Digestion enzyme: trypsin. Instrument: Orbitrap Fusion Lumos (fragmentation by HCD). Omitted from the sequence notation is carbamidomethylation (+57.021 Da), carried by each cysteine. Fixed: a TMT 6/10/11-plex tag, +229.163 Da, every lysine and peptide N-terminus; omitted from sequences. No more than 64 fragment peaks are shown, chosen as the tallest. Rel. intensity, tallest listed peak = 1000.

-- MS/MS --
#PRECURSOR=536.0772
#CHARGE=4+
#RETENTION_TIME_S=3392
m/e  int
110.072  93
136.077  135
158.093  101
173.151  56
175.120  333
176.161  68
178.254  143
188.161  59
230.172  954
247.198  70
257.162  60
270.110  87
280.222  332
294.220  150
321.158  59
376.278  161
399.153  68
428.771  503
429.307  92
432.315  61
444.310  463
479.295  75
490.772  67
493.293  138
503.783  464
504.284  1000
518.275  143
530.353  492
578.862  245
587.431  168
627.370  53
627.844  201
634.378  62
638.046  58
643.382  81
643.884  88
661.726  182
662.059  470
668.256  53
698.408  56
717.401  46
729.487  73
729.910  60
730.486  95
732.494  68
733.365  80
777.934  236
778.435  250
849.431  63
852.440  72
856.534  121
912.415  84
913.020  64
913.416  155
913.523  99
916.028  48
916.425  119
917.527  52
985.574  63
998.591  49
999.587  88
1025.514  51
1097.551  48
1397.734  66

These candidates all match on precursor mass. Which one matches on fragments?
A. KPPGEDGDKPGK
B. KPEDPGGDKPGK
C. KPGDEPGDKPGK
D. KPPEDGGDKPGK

Chosen: C (KPGDEPGDKPGK). Matched b and y ions by option: 7 for A, 7 for B, 13 for C and 7 for D.

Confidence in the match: 0.99
Identified fragments:
376.278 y1
530.353 y3
444.310 y4++
578.862 y7++
643.382 y8++
777.934 y11++
587.431 b1
294.220 b1++
856.534 b4
428.771 b4++
985.574 b5
493.293 b5++
627.844 b8++
634.378 y8-H2O++
270.110 internal PGD
399.153 internal PGDE
627.370 internal PGDK
230.172 tag ion
643.884 y8++ isotope
778.435 y11++ isotope